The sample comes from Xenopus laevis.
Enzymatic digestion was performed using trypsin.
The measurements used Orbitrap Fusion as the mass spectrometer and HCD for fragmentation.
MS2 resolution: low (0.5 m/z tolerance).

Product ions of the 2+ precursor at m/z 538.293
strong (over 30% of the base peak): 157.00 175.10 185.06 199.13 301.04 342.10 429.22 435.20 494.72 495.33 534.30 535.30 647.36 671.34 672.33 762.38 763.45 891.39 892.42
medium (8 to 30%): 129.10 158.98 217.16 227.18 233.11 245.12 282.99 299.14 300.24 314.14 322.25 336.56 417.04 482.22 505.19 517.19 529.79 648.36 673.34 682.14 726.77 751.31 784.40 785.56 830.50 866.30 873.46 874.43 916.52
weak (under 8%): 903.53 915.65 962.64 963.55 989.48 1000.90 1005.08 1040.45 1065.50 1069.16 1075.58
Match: SPEDIVLFR
Certainty: near certain, 99%
Modifications: none | Theoretical neutral mass: 1074.5710 Da | Matched intensity: 49% | Bond coverage: 8 of 8 | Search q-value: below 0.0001 | Protein: UPF3 domain-containing protein (upf3b.S, A0A974C3N8) | Measured neutral mass: 1074.571 Da
Marked peaks: {"a2": 157.00, "y1": 175.10, "b2": 185.06, "b3": 314.14, "y2": 322.25, "b4": 429.22, "y3": 435.20, "y8++": 494.72, "y4-NH3": 517.19, "y4": 534.30, "y5": 647.36, "y5 13C": 648.36, "y6": 762.38, "y6 13C": 763.45, "y7-H2O or a8": 873.46, "y7": 891.39}